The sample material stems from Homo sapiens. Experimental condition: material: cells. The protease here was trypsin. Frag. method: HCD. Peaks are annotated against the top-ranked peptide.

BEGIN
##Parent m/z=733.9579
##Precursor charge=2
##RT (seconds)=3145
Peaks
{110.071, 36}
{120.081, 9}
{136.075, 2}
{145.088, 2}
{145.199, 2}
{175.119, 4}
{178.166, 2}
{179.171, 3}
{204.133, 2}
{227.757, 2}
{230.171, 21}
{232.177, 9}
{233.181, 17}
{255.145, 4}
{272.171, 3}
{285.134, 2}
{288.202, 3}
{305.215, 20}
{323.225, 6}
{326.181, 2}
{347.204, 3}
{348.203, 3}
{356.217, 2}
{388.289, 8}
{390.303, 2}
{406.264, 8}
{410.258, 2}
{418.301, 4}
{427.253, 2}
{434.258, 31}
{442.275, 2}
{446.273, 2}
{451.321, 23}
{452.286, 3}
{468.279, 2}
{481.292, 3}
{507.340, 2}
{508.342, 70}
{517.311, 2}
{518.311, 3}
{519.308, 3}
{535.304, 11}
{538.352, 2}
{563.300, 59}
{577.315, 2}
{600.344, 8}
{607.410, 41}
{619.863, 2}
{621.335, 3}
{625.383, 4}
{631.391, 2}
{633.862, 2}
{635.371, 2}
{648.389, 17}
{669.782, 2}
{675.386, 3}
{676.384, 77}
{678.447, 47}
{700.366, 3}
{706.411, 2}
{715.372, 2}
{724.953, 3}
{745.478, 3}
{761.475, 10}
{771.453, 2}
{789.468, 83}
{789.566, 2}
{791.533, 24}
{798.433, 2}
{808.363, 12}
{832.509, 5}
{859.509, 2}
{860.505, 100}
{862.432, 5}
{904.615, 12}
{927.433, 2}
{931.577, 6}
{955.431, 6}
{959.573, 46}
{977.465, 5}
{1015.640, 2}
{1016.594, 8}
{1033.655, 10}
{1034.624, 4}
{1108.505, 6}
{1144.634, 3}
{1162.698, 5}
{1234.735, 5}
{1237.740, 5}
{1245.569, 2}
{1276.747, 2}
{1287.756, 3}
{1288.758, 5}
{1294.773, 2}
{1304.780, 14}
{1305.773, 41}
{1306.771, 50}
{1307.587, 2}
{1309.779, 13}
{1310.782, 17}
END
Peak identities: 451.321 is y1 +K(tmtpro) | 508.342 is y2 +G | 607.410 is y3 +V | 678.447 is y4 +A | 791.533 is y5 +L | 904.615 is y6 +L | 1033.655 is y7 +E | 434.258 is b1 +(tmtpro)-E | 563.300 is b2 +E | 676.384 is b3 +L | 789.468 is b4 +L | 860.505 is b5 +A | 959.573 is b6 +V | 1016.594 is b7 +G | 1015.640 is y7-H2O | 771.453 is b4-H2O | 406.264 is a1 | 535.304 is a2 | 648.389 is a3 | 761.475 is a4 | 832.509 is a5 | 931.577 is a6 | 724.953 is parent-H2O 2+ | 356.217 is ELL internal | 427.253 is ELLA internal | 305.215 is intact tag
Likeliest peptide: (tmtpro)-EELLAVGK(tmtpro)
Confidence in the match: 99%
Other contenders: n/a
Calculated mass: 1465.9001 Da | Error: +0.8 ppm | Share of listed intensity explained: 63% | From protein: Proliferation marker protein Ki-67 (MKI67, P46013) | Taxon: Homo sapiens | Stretches of unproven order: none
Further peaks fit a co-eluting peptide: (tmtpro)-GESDDFHMDFDSAVAPR [z=3] - 175.119 is y1 | 272.171 is y2 | 442.275 is y4 | 600.344 is y6 | 715.372 is y7 | 808.363 is b5 | 955.431 is b6 | 977.465 is y9 | 1108.505 is y10 | 1245.569 is y11